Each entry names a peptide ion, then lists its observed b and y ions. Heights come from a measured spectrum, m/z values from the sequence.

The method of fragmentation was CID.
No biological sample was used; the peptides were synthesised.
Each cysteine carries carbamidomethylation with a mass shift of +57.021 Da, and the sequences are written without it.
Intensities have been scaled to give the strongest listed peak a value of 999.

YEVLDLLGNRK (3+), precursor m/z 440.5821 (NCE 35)
[147.11,11] y1
[209.13,1] y3 2+
[237.64,5] y4 2+
[293.11,355] b2
[294.18,60] y5 2+
[350.73,128] y6 2+
[392.18,31] b3
[408.24,35] y7 2+
[417.26,5] y3
[464.78,228] y8 2+
[474.28,59] y4
[505.27,16] b4
[514.32,999] y9 2+
[578.84,203] y10 2+
[587.32,9] b10 2+
[587.36,9] y5
[620.29,30] b5
[700.45,8] y6
[733.38,20] b6
[815.47,4] y7
[846.46,1] b7

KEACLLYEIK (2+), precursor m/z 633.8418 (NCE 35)
[258.14,48] b2
[260.20,397] y2
[301.65,5] b5 2+
[329.18,32] b3
[333.20,24] y5 2+
[358.19,8] b6 2+
[389.24,66] y3
[439.73,9] b7 2+
[469.75,15] y7 2+
[489.21,38] b4
[504.25,38] b8 2+
[505.27,18] y8 2+
[552.30,306] y4
[560.79,20] b9 2+
[569.79,65] y9 2+
[602.30,171] b5
[665.39,197] y5
[715.38,224] b6
[778.47,173] y6
[878.44,177] b7
[938.50,202] y7
[1007.49,999] b8
[1009.54,798] y8
[1120.57,420] b9
[1138.58,888] y9

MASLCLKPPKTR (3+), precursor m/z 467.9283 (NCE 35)
[175.12,82] y1
[203.08,69] b2
[251.16,10] y4 2+
[276.17,5] y2
[290.12,17] b3
[299.69,112] y5 2+
[363.73,18] y6 2+
[402.71,18] b7 2+
[403.20,18] b4
[404.26,12] y3
[420.28,26] y7 2+
[499.76,5] b9 2+
[500.29,139] y8 2+
[501.31,49] y4
[556.83,121] y9 2+
[563.23,431] b5
[563.81,431] b10 2+
[598.37,129] y5
[600.35,721] y10 2+
[614.33,7] b11 2+
[635.87,999] y11 2+
[676.32,16] b6
[726.46,11] y6
[804.41,13] b7
[839.55,5] y7
[998.52,1] b9
[999.58,1] y8

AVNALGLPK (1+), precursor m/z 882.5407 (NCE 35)
[285.16,76] b3
[356.19,181] b4
[357.25,98] y3
[414.27,410] y4
[469.28,199] b5
[526.30,514] b6
[527.36,218] y5
[598.39,130] y6
[639.38,999] b7
[712.44,217] y7
[736.44,35] b8
[811.50,17] y8

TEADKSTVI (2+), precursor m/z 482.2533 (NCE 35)
[231.10,429] b2
[231.17,429] y2
[302.13,48] b3
[331.69,1] y6 2+
[332.22,2] y3
[367.17,12] b7 2+
[367.21,12] y7 2+
[416.71,266] b8 2+
[417.16,266] b4
[419.25,15] y4
[431.73,12] y8 2+
[545.26,25] b5
[547.34,30] y5
[632.29,14] b6
[662.37,101] y6
[733.34,999] b7
[733.41,999] y7
[832.40,580] b8
[862.45,8] y8

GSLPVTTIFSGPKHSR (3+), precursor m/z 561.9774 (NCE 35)
[175.12,1] y1
[200.11,1] y3 2+
[258.14,20] b3
[262.15,1] y2
[264.16,1] y4 2+
[312.68,1] y5 2+
[341.19,8] y6 2+
[355.20,4] b4
[384.71,3] y7 2+
[399.21,3] y3
[454.27,11] b5
[458.24,11] y8 2+
[527.30,2] y4
[555.31,8] b6
[565.31,1] y10 2+
[615.83,43] y11 2+
[624.36,1] y5
[643.36,2] b13 2+
[656.36,4] b7
[665.37,31] y12 2+
[681.38,2] y6
[711.89,1] b14 2+
[713.89,999] y13 2+
[755.41,1] b15 2+
[768.41,2] y7
[769.45,4] b8
[770.44,35] y14 2+
[915.48,1] y8
[916.51,1] b9
[1003.55,2] b10
[1028.56,1] y9

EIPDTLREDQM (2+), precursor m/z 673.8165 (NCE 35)
[243.13,7] b2
[278.12,8] y2
[339.65,1] y5 2+
[340.19,1] b3
[393.14,4] y3
[396.19,3] y6 2+
[413.23,1] b7 2+
[455.21,3] b4
[477.75,1] b8 2+
[504.23,3] y8 2+
[522.19,8] y4
[535.26,17] b9 2+
[552.75,999] y9 2+
[556.26,6] b5
[599.29,75] b10 2+
[609.30,8] y10 2+
[678.29,26] y5
[791.37,14] y6
[825.45,9] b7
[892.42,16] y7
[954.49,6] b8
[1007.45,6] y8
[1069.52,14] b9
[1104.50,109] y9
[1197.57,4] b10
[1217.58,1] y10

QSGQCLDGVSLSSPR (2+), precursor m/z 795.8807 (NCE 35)
[272.17,70] y2
[273.12,21] b3
[359.20,158] y3
[373.21,1] y7 2+
[401.18,47] b4
[446.24,261] y4
[459.24,6] y9 2+
[515.78,1] y10 2+
[559.32,153] y5
[561.21,21] b5
[595.80,17] y11 2+
[646.35,999] y6
[659.82,9] y12 2+
[674.29,39] b6
[688.34,33] y13 2+
[731.85,33] y14 2+
[745.42,71] y7
[789.32,15] b7
[802.44,321] y8
[846.34,16] b8
[917.47,393] y9
[945.41,136] b9
[1030.55,170] y10
[1032.44,29] b10
[1145.53,42] b11
[1190.58,169] y11
[1232.56,46] b12
[1318.64,17] y12
[1319.59,35] b13
[1375.66,61] y13
[1416.64,4] b14
[1462.70,6] y14

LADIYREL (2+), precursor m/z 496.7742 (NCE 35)
[185.13,258] b2
[261.14,17] y2
[290.66,1] y4 2+
[300.16,353] b3
[347.20,3] y5 2+
[404.71,40] y6 2+
[413.24,245] b4
[417.25,216] y3
[431.23,126] b7 2+
[440.23,24] y7 2+
[576.30,72] b5
[580.31,922] y4
[693.39,239] y5
[732.40,84] b6
[808.42,999] y6
[861.45,95] b7
[879.46,105] y7